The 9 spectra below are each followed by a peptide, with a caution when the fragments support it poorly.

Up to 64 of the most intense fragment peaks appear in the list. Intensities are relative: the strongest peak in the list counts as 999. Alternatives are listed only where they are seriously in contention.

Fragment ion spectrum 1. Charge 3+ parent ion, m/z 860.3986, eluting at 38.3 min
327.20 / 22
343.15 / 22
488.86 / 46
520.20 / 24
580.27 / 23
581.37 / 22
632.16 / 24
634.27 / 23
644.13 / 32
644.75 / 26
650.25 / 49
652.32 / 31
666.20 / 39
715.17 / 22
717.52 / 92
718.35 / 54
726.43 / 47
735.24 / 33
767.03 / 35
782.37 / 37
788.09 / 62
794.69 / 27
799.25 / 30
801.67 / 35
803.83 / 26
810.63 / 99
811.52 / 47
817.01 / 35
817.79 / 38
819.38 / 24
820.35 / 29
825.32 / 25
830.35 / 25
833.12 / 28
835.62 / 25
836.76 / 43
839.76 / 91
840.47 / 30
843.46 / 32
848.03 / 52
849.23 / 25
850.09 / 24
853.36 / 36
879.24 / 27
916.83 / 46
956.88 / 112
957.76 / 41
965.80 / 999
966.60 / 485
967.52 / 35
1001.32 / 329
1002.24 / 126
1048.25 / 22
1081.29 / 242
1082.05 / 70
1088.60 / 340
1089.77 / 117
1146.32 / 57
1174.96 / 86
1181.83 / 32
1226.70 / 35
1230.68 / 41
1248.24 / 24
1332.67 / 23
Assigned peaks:
965.80 y20^2
1001.32 y21^2
1081.29 y22^2
956.88 y20-H2O^2 or y20-NH3^2
810.63 y17^2
717.52 y15^2
650.25 b6
767.03 y16^2
835.62 y9
520.20 y6
1332.67 b13
Match: MSGE[Methyl]C[Carbamidomethyl]APNVSVSVSTSHTTISGGGSR (35%); alternatively something unlisted (65%)

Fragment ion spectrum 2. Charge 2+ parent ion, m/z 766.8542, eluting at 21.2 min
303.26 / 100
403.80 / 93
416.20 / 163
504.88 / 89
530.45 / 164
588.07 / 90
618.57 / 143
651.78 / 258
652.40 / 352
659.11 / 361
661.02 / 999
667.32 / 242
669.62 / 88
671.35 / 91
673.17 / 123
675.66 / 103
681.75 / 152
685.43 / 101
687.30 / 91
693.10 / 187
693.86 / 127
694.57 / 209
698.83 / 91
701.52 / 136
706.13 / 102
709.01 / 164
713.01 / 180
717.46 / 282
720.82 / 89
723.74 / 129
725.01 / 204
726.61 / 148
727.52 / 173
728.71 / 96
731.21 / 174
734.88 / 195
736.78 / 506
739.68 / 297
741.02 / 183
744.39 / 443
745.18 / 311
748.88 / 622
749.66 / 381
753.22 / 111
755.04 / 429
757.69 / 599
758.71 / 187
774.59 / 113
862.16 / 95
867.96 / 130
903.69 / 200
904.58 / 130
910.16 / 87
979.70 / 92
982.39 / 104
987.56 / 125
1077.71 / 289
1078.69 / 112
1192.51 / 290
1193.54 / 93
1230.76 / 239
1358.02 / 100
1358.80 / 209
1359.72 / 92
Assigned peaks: none
Match: no reliable match

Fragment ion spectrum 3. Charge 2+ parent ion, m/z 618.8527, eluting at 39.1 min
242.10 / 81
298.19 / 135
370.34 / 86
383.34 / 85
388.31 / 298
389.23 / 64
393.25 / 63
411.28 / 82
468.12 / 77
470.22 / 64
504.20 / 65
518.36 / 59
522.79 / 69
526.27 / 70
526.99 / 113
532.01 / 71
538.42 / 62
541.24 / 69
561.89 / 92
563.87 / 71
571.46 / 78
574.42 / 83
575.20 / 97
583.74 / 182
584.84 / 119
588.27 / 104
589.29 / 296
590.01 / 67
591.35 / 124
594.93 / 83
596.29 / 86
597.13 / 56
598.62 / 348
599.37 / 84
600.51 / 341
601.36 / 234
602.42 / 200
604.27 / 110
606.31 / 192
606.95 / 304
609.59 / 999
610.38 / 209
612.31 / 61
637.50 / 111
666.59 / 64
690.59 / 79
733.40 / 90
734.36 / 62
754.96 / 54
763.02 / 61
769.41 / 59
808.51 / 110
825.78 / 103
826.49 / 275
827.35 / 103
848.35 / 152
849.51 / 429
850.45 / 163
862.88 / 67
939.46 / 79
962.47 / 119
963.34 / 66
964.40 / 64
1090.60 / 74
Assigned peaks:
609.59 precursor-H2O^2
849.51 b7
388.31 y3
589.29 y4-NH3
826.49 y6
606.31 y4
850.45 b7+i
298.19 b3
526.99 y8^2
827.35 y6+i
370.34 y3-H2O
383.34 a4
411.28 b4
939.46 y7
1090.60 b9
389.23 y3+i
470.22 y7^2
393.25 b4-H2O
769.41 y5
Match: SPILGYW[Dioxidation]KIK (90%)
Chemical formula: C60H93N13O15
Monoisotopic mass: 1235.6914 Da
Bonds covered: 7 of 9
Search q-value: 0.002
Protein: Glutathione S-transferase class-mu 26 kDa isozyme (P08515)

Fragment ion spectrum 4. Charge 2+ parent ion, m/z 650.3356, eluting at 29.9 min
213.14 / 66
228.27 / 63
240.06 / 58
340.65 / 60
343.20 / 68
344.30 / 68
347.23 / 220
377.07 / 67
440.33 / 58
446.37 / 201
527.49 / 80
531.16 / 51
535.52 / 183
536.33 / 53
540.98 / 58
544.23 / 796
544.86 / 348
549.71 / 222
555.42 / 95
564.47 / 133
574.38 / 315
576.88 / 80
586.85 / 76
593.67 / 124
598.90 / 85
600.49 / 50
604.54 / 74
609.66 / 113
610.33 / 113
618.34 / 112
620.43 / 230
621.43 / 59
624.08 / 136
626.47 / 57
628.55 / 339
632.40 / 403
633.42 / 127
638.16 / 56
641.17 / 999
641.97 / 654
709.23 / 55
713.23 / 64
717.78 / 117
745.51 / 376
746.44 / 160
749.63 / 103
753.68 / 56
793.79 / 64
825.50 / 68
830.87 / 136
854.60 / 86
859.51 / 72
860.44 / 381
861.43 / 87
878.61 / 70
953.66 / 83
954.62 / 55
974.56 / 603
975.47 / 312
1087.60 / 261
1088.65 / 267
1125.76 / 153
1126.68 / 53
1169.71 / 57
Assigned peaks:
641.17 precursor-H2O^2
544.23 y11^2
974.56 y10
860.44 y9
745.51 y8
574.38 y6
975.47 y10+i
1087.60 y11
347.23 y3
446.37 y4
535.52 y11-H2O^2
746.44 y8+i
1125.76 b12
555.42 b5
861.43 y9+i
854.60 b9
953.66 b10
527.49 a5
213.14 b2
440.33 b4
1169.71 y12-NH3
954.62 b10+i
1126.68 b12+i
Match: LVINN[Deamidated]GNGAVGDR (85%); alternatively LVINNGN[Deamidated]GAVGDR (10%)
Localization is not certain.
Chemical formula: C53H90N18O20
Monoisotopic mass: 1298.6579 Da
Bonds covered: 8 of 12
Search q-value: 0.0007
Protein: CD44 antigen (CD44, Q28284)

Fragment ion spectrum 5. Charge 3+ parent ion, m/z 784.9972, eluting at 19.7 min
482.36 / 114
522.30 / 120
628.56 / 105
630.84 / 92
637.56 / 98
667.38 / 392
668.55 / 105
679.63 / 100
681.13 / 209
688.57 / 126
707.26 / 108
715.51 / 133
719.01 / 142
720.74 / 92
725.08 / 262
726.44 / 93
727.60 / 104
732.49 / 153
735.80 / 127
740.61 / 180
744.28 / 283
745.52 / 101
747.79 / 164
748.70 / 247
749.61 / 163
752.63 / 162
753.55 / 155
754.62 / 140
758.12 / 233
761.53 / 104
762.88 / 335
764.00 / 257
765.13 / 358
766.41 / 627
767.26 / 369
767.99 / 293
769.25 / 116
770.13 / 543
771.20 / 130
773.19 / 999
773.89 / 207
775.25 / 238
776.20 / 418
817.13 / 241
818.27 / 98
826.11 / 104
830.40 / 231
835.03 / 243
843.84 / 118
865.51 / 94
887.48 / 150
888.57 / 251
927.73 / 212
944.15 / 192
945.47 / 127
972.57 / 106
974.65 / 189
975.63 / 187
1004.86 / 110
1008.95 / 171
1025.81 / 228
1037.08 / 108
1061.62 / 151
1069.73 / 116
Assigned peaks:
667.38 y6
830.40 y7
974.65 y9
1061.62 y10
887.48 y8
843.84 b17^2
1069.73 y21^2
482.36 y4
668.55 y6+i
Match: QSSYGQHGSGSSQ[Deamidated]SSGYGQYGSR (40%); alternatively QSSYGQ[Deamidated]HGSGSSQSSGYGQYGSR (30%); alternatively Q[Deamidated]SSYGQHGSGSSQSSGYGQYGSR (10%); alternatively something unlisted (20%)
Localization is not certain.

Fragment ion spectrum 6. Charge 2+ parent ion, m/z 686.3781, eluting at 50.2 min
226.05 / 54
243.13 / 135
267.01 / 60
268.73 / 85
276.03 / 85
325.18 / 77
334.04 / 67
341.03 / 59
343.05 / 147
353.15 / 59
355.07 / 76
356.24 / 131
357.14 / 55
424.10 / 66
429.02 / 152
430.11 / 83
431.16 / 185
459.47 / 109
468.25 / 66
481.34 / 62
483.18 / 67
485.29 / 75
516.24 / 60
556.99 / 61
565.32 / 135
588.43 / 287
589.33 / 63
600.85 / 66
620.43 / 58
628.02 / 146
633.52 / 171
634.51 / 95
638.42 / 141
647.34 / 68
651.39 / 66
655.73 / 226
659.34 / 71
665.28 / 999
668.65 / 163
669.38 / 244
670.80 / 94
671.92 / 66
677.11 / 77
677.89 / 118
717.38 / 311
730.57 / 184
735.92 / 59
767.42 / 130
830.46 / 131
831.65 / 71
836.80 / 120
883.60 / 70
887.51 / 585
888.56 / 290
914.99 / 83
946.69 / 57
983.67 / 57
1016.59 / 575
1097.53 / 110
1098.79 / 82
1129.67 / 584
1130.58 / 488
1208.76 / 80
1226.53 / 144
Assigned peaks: none
Match: no confident match

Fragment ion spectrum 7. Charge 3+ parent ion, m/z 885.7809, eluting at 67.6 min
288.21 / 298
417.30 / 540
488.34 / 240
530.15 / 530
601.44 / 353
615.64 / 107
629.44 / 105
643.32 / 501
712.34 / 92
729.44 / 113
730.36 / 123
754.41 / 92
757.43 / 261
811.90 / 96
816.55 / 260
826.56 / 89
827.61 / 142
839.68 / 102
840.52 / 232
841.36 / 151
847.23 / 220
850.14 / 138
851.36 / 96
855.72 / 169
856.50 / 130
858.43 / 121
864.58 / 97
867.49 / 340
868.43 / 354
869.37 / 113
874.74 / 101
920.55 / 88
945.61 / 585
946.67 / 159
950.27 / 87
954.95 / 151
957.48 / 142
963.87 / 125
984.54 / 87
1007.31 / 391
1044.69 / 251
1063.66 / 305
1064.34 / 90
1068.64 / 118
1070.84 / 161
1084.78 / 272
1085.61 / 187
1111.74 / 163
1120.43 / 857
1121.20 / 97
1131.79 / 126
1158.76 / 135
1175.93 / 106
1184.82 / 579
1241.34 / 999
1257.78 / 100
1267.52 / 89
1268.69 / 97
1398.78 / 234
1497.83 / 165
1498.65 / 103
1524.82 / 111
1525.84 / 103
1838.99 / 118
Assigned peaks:
1241.34 b22^2
1120.43 b20^2
945.61 y8
1184.82 b21^2
417.30 y3
530.15 b4
643.32 b5
1007.31 y18^2
868.43 b7-NH3
601.44 y5
867.49 b7-H2O
1063.66 y19^2
288.21 y2
1084.78 b19^2
757.43 b6
816.55 y7
1044.69 y9
488.34 y4
847.23 b15-H2O^2
946.67 y8+i
827.61 y15-H2O^2
1131.79 y10
869.37 b7-NH3+i
729.44 y6
1524.82 b13
1525.84 b13+i
920.55 b16^2
950.27 y17^2
984.54 b8
Match: YSC[Trioxidation]QLNQVQSLIVSVESQLAEIR (85%); alternatively something unlisted (15%)
Chemical formula: C112H187N31O41S
Monoisotopic mass: 2654.3221 Da
Bonds covered: 14 of 22
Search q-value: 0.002

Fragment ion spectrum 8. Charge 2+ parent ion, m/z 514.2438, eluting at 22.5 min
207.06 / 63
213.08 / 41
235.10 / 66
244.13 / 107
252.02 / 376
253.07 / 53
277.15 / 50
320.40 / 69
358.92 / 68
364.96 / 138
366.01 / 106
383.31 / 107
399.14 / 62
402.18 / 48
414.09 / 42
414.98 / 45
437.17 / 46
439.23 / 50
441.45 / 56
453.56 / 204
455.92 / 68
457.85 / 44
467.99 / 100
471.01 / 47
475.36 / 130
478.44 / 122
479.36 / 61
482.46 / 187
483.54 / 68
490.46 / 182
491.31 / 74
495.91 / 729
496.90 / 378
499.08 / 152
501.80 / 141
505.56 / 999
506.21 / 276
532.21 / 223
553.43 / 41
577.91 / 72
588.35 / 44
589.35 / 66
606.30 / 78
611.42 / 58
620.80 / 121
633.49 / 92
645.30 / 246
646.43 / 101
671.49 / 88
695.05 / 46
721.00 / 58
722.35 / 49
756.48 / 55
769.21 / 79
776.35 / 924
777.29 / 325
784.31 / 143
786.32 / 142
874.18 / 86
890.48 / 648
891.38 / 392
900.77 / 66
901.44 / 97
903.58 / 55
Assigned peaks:
505.56 precursor-H2O^2
776.35 y7
890.48 y8
891.38 y8+i
252.02 b2
777.29 y7+i
645.30 y6
532.21 y5
784.31 b7
244.13 y2
646.43 y6+i
235.10 b2-NH3
Match: HNMLGGC[Propionamide]PK (75%); alternatively something unlisted (25%)

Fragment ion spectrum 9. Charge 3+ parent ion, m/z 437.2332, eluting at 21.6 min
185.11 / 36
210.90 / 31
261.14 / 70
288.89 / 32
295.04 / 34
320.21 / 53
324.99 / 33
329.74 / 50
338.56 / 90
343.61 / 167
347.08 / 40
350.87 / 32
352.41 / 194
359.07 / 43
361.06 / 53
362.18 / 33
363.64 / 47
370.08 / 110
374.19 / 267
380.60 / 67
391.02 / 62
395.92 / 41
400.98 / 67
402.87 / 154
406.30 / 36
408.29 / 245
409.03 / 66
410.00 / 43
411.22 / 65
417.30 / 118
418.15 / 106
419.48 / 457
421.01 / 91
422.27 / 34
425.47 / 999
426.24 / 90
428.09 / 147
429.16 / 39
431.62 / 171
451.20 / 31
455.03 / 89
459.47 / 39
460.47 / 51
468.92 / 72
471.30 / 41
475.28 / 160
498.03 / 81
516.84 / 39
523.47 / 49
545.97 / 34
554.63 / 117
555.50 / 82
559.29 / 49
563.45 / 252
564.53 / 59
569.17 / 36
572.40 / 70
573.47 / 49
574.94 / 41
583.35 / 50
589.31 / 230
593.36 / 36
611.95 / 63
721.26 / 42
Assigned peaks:
374.19 y3
563.45 y10^2
408.29 y11^3
589.31 y5
352.41 b7-H2O^2
475.28 y4
417.30 b4-H2O
338.56 y9^3
261.14 y2
721.26 b7
185.11 b2
593.36 b6
Match: SPLHGTQNTINK (99%)
Chemical formula: C55H92N18O19
Monoisotopic mass: 1308.6786 Da
Bonds covered: 8 of 11
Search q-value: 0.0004
Protein: Avidin (AVD, P02701)
Specificity: one end was not made by the enzyme

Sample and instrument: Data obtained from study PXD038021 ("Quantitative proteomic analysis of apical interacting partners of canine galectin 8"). The specimen is from Canis lupus familiaris. Sample details: treatment: GST-galectin 8 pull-down; extract: apical biotinylation and two-step affinity purification. Digestion protease: trypsin. The instrument in this experiment was LTQ Orbitrap Elite; ions were fragmented by CID. MS2 resolution: low (0.5 m/z tolerance).